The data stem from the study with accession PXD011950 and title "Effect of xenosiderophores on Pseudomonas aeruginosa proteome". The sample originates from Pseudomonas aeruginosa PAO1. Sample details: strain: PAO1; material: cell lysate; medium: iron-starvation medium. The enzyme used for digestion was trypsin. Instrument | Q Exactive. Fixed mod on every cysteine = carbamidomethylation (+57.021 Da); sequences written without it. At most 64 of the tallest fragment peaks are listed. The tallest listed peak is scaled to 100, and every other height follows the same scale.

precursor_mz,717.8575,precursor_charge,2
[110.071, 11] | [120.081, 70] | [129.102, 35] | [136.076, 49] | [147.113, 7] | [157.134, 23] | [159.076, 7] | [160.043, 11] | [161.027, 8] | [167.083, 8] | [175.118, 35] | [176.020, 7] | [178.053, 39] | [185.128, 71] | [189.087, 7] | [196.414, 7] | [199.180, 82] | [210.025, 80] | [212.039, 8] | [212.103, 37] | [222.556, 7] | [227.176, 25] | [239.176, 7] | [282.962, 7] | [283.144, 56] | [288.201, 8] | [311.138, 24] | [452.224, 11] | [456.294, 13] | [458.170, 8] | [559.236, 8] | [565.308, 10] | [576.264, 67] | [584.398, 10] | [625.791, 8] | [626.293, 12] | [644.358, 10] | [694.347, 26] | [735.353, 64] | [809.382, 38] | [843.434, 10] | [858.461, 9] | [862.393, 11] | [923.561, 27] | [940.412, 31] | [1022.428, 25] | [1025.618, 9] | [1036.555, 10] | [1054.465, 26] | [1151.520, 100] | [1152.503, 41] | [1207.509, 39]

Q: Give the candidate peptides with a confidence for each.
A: LAVPNMDEATFAR [very strong]

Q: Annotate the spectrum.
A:
immonium F	120.081
a2	157.134
y1	175.118
b2	185.128
int. PNMD	458.170
y5	565.308
y10(2+)	576.264
y11(2+)	625.791
y11(2+) 13C	626.293
y6	694.347
y7	809.382
y8	940.412
y9	1054.465
y10	1151.520

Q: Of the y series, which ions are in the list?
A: y1, y5, y6, y7, y8, y9, y10 and y11.

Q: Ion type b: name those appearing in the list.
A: b2.

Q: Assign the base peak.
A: m/z 1151.520 is labelled y10, which refers to the last 10 residues (PNMDEATFAR), charge 1+.

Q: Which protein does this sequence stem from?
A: Probable transcriptional regulator (PA1269, Q9I475), residues 100 to 112.